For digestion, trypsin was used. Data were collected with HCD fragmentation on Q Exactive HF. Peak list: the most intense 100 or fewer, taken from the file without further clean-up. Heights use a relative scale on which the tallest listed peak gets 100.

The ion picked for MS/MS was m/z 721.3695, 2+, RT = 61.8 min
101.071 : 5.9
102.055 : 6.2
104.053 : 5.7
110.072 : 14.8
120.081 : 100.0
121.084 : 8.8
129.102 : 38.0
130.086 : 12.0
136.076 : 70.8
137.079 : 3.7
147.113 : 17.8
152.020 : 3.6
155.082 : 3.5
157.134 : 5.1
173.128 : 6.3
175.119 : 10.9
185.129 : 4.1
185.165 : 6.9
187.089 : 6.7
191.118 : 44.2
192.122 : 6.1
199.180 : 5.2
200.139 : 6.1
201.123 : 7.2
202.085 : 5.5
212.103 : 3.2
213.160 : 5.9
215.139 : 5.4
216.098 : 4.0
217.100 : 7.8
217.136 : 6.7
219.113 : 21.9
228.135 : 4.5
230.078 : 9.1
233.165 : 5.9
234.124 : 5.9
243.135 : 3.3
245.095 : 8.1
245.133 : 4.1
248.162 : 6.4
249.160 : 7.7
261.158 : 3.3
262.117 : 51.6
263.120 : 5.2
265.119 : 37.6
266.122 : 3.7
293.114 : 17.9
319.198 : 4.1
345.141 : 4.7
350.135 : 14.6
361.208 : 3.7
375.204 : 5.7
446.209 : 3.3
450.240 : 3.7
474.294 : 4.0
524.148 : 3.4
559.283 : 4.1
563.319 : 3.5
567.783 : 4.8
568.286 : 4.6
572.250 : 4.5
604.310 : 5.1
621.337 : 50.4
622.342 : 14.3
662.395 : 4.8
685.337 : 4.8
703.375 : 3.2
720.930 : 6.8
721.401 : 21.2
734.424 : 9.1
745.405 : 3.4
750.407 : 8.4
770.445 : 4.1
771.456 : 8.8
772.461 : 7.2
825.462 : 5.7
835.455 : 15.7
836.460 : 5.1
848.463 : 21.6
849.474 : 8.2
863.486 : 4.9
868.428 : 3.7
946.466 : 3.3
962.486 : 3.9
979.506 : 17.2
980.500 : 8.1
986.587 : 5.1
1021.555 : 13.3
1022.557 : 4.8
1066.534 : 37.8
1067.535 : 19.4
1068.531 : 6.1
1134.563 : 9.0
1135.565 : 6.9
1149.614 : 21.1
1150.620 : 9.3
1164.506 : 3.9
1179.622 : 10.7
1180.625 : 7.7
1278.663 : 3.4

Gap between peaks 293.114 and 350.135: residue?
The spacing comes out at 57.021. That corresponds to glycine (G), residue mass 57.021.

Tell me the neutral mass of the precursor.
1440.724 Da, found by subtracting 1.00728 from the m/z and multiplying the difference by 2.

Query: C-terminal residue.
It is lysine (K).

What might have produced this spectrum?
YEGAGTIEFLVDK - good, 90%

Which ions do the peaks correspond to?
147.113 (y(1)+), 361.208 (y(3)+), 474.294 (y(4)+), 750.407 (y(6)+), 863.486 (y(7)+), 1021.555 (y(9)+), 1149.614 (y(11)+), 1278.663 (y(12)+), 293.114 (b(2)+), 350.135 (b(3)+), 129.102 (y(1)-H2O+), 130.086 (y(1)-NH3+), 265.119 (a(2)+), 102.055 (imm. E), 120.081 (imm. F), 136.076 (imm. Y), 121.084 (imm. F isotope), 137.079 (imm. Y isotope), 266.122 (a(2)+ isotope), 1022.557 (y(9)+ isotope), 1150.620 (y(11)+ isotope)
Likely co-fragmented peptide: FNISMNIPSVYR/2 at m/z 720.87, with 175.119 (y(1)+), 262.117 (b(2)+), 375.204 (b(3)+), 621.337 (y(5)+), 734.424 (y(6)+), 848.463 (y(7)+), 979.506 (y(8)+), 1066.534 (y(9)+), 1179.622 (y(10)+)